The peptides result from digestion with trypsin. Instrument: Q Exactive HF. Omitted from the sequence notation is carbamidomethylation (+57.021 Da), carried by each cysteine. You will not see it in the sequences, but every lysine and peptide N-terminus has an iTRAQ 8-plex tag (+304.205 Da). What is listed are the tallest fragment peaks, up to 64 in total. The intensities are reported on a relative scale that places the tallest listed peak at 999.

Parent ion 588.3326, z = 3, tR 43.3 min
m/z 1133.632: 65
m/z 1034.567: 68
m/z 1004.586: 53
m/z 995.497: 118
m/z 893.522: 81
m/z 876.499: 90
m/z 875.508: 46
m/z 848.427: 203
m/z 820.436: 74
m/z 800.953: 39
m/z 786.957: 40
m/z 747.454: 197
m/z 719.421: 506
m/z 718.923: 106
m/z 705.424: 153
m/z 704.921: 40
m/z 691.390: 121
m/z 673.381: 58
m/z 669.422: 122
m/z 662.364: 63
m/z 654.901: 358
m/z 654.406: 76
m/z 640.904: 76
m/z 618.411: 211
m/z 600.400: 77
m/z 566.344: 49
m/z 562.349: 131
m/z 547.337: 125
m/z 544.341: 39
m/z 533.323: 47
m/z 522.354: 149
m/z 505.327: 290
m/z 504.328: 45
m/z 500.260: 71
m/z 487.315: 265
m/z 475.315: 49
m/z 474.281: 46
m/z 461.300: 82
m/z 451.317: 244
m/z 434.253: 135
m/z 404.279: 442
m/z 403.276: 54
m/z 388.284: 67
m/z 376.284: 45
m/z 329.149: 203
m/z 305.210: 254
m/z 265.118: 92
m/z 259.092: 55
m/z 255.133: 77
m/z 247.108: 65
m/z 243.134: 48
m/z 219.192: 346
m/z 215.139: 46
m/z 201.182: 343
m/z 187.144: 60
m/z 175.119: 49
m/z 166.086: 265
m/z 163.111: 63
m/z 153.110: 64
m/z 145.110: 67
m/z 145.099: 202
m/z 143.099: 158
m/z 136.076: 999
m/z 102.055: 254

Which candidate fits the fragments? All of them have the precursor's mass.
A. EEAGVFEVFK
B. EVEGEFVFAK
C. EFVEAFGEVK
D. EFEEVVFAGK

Selected: B, EVEGEFVFAK.

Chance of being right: 0.99
Fragment annotation: 451.317 is y1 +K, 522.354 is y2 +A, 669.422 is y3 +F, 434.253 is b1 +E, 533.323 is b2 +V, 662.364 is b3 +E, 848.427 is b5 +GE, 995.497 is b6 +F, 505.327 is a2, 820.436 is a5, 102.055 is E immonium, 305.210 is intact tag